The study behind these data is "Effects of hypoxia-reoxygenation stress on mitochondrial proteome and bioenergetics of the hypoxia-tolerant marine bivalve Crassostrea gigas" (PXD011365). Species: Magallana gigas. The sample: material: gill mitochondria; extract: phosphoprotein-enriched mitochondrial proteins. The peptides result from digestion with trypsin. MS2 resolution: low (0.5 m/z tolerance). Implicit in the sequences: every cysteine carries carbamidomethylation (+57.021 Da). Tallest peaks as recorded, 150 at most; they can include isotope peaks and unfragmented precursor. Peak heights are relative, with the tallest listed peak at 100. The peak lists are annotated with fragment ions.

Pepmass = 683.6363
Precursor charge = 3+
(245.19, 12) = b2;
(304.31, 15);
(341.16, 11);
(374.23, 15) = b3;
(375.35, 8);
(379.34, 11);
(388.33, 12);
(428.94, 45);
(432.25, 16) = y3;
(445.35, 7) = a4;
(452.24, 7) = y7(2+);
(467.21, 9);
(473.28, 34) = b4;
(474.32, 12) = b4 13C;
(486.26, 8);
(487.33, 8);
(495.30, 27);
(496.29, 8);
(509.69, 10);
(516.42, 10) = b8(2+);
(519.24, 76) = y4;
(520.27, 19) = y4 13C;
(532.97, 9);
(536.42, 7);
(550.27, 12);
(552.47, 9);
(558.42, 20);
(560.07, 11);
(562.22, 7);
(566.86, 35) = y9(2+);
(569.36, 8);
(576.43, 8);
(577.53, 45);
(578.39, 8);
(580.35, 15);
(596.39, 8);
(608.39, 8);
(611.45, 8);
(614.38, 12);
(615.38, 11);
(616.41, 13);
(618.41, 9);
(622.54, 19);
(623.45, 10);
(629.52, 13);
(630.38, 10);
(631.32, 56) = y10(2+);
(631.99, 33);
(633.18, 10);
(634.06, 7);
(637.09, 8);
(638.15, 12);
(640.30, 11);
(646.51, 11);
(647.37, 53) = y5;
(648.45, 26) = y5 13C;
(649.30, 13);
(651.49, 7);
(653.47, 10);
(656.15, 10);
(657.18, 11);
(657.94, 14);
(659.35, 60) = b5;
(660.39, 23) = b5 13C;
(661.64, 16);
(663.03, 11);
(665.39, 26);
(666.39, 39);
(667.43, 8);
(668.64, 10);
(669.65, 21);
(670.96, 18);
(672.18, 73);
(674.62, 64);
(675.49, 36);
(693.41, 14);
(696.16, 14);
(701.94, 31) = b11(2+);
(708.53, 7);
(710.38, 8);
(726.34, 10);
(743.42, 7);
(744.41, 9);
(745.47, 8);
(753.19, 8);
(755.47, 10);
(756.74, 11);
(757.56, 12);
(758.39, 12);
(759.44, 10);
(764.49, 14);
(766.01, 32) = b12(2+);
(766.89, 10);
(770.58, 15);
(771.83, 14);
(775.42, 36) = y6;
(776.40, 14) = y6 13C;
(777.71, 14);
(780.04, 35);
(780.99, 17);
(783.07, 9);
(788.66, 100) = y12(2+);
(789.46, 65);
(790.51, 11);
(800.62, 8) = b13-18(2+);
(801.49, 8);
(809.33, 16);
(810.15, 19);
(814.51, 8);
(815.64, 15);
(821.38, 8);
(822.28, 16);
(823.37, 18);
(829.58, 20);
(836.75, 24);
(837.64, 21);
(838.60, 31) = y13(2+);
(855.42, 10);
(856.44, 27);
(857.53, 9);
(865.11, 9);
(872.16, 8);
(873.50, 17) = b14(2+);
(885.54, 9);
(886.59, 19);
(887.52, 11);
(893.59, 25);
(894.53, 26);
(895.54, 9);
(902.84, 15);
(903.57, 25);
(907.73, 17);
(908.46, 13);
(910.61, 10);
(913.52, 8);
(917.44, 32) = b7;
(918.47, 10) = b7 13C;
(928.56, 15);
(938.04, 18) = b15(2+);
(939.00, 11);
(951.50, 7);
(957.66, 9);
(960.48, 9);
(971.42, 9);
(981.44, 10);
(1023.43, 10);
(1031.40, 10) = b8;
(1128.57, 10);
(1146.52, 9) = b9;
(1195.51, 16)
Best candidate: IMEVWEENDQQQSQER
ID confidence: 0.99
Modified residues: none
Theoretical neutral mass: 2047.8905 Da
Mass error: -1.7 ppm
Observed mass: 2047.887 Da
Order taken from the database: I1-M2